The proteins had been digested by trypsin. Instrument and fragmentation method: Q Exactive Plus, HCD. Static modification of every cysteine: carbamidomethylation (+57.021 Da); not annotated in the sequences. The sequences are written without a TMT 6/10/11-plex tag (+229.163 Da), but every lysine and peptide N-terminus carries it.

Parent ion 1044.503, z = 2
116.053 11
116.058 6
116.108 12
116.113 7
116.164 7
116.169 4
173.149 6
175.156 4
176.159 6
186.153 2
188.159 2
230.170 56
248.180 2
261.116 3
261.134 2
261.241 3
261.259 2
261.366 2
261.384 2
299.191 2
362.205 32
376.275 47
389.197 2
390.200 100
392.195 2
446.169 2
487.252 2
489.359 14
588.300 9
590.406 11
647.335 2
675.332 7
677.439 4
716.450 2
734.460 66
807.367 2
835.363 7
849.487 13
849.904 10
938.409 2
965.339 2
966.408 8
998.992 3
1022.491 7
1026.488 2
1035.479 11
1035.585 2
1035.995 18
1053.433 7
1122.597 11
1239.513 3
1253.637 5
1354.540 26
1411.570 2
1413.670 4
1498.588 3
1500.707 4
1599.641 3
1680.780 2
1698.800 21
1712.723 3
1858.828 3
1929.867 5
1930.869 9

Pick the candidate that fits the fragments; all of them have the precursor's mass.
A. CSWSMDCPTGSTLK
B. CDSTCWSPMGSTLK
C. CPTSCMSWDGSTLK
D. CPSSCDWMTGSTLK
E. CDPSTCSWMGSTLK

Candidate C, CPTSCMSWDGSTLK. The counts of b and y ions that match are 13 for A, 13 for B, 25 for C, 14 for D and 13 for E.

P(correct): 99%
Assignments: 376.275 y1, 489.359 y2, 590.406 y3, 677.439 y4, 734.460 y5, 849.487 y6, 1122.597 y8, 1253.637 y9, 1413.670 y10, 1500.707 y11, 1698.800 y13, 849.904 y13(2+), 390.200 b1, 487.252 b2, 588.300 b3, 675.332 b4, 835.363 b5, 966.408 b6, 1053.433 b7, 1239.513 b8, 1354.540 b9, 1411.570 b10, 1498.588 b11, 1599.641 b12, 1712.723 b13, 716.450 y5-H2O, 1680.780 y13-H2O, 362.205 a1, 647.335 a4, 807.367 a5, 938.409 a6, 1035.995 parent-NH3(2+), 446.169 internal PTSC, 230.170 whole tag